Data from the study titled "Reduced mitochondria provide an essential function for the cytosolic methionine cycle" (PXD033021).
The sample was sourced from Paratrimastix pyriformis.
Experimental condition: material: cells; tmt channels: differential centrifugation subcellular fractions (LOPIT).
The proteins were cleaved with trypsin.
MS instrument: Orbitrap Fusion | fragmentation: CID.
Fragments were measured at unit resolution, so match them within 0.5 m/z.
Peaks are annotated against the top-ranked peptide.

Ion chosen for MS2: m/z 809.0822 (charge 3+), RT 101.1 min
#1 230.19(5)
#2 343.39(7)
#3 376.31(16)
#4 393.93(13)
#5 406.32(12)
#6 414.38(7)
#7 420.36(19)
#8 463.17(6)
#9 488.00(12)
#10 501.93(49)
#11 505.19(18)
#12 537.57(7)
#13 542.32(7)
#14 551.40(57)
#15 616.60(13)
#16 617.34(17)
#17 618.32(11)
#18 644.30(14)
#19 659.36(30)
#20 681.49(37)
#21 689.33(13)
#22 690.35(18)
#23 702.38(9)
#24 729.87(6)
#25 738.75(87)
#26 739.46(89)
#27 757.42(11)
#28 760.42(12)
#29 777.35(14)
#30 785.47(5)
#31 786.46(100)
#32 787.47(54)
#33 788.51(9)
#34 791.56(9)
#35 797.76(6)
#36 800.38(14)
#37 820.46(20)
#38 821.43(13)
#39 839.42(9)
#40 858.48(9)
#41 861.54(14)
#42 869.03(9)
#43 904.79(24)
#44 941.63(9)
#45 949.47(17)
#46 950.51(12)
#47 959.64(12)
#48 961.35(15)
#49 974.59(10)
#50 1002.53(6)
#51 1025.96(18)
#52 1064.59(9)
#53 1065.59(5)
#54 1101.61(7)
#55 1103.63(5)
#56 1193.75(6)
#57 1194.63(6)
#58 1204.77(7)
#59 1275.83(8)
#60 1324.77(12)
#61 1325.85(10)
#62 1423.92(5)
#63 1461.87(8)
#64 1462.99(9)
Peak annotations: 376.31 (y(1) +K(tmt)), 505.19 (y(2) +E), 689.33 (y(4) +AL), 786.46 (y(5) +P), 393.93 (y(5)^2), 949.47 (y(6) +Y), 1064.59 (y(7) +D), 1193.75 (y(8) +E), 1324.77 (y(9) +M), 1423.92 (y(10) +V), 343.39 (b(1) +(tmt)-L), 414.38 (b(2) +A), 542.32 (b(3) +Q), 702.38 (b(4) +C(cam)), 839.42 (b(5) +H), 420.36 (b(5)^2), 1002.53 (b(6) +Y), 501.93 (b(6)^2), 1101.61 (b(7) +V), 551.40 (b(7)^2), 616.60 (b(8)^2 +M), 681.49 (b(9)^2 +E), 738.75 (b(10)^2 +D), 820.46 (b(11)^2 +Y), 869.03 (b(12)^2 +P), 904.79 (b(13)^2 +A), 961.35 (b(14)^2 +L), 1025.96 (b(15)^2 +E), 729.87 (b(10)-18^2), 787.47 (y(5) iso1), 950.51 (y(6) iso1), 1065.59 (y(7) iso1), 1194.63 (y(8) iso1), 1325.85 (y(9) iso1)
Best candidate: (tmt)-LAQC(cam)HYVMEDYPALEK(tmt)
Conf.: high
Modifications: a TMT 6/10/11-plex tag on the N-terminus, carbamidomethylation on C4 and a TMT 6/10/11-plex tag on K16; Molecular formula: C103[13C]8H171N23[15N]2O31S2; Monoisotopic mass: 2424.2223 Da; From protein: WD40 repeat protein (PAPYR_4165, A0ABQ8UMS2); Position in protein: 414-429; Taxon: Paratrimastix pyriformis